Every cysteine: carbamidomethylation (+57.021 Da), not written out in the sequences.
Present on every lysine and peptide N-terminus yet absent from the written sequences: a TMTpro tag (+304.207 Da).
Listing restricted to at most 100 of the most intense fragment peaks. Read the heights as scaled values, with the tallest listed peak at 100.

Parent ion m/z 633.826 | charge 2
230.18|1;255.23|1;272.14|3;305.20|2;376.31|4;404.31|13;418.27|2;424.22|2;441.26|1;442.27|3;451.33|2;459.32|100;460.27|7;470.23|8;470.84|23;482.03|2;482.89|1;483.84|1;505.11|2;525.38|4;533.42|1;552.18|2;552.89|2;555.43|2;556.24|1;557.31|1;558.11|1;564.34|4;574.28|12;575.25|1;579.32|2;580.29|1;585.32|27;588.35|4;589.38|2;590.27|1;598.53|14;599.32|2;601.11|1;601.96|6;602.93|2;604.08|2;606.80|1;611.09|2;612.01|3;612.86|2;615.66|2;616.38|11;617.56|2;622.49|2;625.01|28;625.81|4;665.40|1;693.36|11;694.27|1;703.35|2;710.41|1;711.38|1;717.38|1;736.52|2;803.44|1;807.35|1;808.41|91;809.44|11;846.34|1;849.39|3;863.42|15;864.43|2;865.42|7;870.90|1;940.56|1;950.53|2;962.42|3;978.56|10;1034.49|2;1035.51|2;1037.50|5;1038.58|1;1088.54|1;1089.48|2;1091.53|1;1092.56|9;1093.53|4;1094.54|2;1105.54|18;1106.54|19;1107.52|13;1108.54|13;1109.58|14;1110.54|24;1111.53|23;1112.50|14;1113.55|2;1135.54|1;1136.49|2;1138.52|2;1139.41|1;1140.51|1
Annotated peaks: 459.32 = y4; 574.28 = y5 +D; 703.35 = y6 +E; 863.42 = y7 +C; 404.31 = b1 +V; 564.34 = b2 +C; 693.36 = b3 +E; 808.41 = b4 +D; 865.42 = b5 +G; 978.56 = b6 +I; 1092.56 = b7 +N; 272.14 = y2-NH3; 442.27 = y4-NH3; 376.31 = a1; 625.01 = parent-H2O++; 460.27 = y4 isotope; 575.25 = y5 isotope; 694.27 = b3 isotope; 809.44 = b4 isotope; 864.43 = y7 isotope; 1093.53 = b7 isotope
Peptide: VCEDGINR
P(correct): 0.99
Mods: only the fixed ones
Chemical formula: C45[13C]7H88N14[15N]2O18S
Theoretical neutral mass: 1265.6359 Da
Intensity explained: 50%
Backbone bonds with an ion: 7 of 7
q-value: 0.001
Protein match: Alpha- and gamma-adaptin-binding protein p34 (Aagab, Q9R0Z7)
Location: 117-124
Precursor neutral mass: 1265.637 Da

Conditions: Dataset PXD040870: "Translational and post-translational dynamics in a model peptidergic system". The sample originates from Rattus norvegicus. Sample details: strain: Sprague Dawley; material: supraoptic nucleus (neuronal cell bodies); group: treatments mixed within TMT plex: control and 48 h water deprivation; fraction: 13. For digestion, trypsin was used. Instrument = Orbitrap Fusion Lumos; fragmentation = CID. The fragment scans are low resolution (about ±0.5 m/z).